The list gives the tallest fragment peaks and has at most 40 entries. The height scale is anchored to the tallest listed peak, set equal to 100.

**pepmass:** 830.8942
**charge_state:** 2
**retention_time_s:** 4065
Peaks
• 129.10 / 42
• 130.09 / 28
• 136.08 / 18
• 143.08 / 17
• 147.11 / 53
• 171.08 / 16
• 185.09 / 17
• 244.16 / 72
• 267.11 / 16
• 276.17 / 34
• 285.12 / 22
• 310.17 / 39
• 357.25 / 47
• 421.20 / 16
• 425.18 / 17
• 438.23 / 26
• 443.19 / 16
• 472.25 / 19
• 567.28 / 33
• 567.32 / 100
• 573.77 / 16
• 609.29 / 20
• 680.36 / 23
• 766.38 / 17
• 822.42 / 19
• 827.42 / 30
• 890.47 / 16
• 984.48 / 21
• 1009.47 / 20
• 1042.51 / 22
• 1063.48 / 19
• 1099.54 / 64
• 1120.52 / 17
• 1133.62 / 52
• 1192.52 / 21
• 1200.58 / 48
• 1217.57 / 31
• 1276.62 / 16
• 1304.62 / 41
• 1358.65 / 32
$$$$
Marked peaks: 147.11 y1+ | 310.17 y2+ | 438.23 y3+ | 567.28 y4+ | 680.36 y5+ | 827.42 y6+ | 1042.51 y8+ | 1099.54 y9+ | 1200.58 y10+ | 1358.65 y12+ | 129.10 y1-H2O+ | 130.09 y1-NH3+ | 421.20 y3-NH3+ | 285.12 b4-H2O+ | 443.19 b6-H2O+ | 136.08 Y immonium
Suggested sequence: GGSTGTTGSQFLEQYK
Match confidence: 99%
Error: -0.1 ppm
Share of listed intensity explained: 43%
Bond coverage: 10 of 15
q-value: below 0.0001
Source protein: Ubiquitin associated protein 2-like (UBAP2L, A0A671VQJ6)
Position in protein: 377-392
Organism: Sparus aurata
Precursor neutral mass: 1659.774 Da
Residues the ladder does not order: G1-T4, G5-T6, S9-Q10

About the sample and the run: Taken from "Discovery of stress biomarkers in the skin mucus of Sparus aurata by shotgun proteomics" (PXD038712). The sample under study is from Sparus aurata. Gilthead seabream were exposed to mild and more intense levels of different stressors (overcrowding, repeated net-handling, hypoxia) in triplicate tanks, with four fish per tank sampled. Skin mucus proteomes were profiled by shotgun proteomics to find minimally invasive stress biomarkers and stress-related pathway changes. Proteins were cut into peptides with trypsin. Acquisition was done on Q Exactive.